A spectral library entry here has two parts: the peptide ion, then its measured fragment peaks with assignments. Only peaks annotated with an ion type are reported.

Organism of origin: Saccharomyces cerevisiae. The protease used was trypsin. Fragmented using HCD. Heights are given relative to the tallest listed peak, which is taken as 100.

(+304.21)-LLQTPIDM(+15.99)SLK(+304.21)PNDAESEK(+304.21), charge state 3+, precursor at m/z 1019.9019
305.21(30%) "intact tag"
390.30(16%) "a1"
418.30(49%) "b1"
451.32(18%) "y1"
531.38(38%) "b2"
580.36(7%) "y2"
659.44(48%) "b3"
667.39(17%) "y3"
732.49(8%) "a4"
760.49(43%) "b4"
796.44(12%) "y4"
813.45(15%) "y9^2+"
867.47(35%) "y5"
869.99(8%) "y10^2+"
933.06(14%) "b11^2+"
982.50(9%) "y6"
1085.65(16%) "b7"
1149.62(7%) "y15^2+"
1193.59(100%) "y8"
Probability correct: 99%

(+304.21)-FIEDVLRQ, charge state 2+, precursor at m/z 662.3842
286.15(25%) "y2-17"
305.21(18%) "intact tag"
452.28(24%) "b1"
515.33(100%) "y4"
565.37(14%) "b2"
589.35(21%) "b7^2+"
630.36(25%) "y5"
694.41(15%) "b3"
809.44(98%) "b4"
872.48(20%) "y7"
908.51(42%) "b5"
1021.59(13%) "b6"
Probability correct: 99%

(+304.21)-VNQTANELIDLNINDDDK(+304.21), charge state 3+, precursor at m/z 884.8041
200.14(12%) "int LN-28"
228.13(13%) "int LN"
244.09(32%) "int NE"
305.21(23%) "intact tag"
357.18(14%) "int NEL"
404.28(19%) "b1"
451.32(65%) "y1"
518.32(14%) "b2"
566.35(26%) "y2"
646.38(41%) "b3"
681.37(31%) "y3"
747.43(39%) "b4"
750.38(11%) "y17^3+"
796.40(28%) "y4"
818.47(79%) "b5"
893.42(19%) "y5-17"
910.44(69%) "y5"
932.51(32%) "b6"
1023.53(34%) "y6"
1061.55(100%) "b7"
1120.54(14%) "y7-17"
1137.57(32%) "y7"
1174.64(51%) "b8"
1365.68(12%) "y9"
1402.75(19%) "b10"
Probability correct: 99%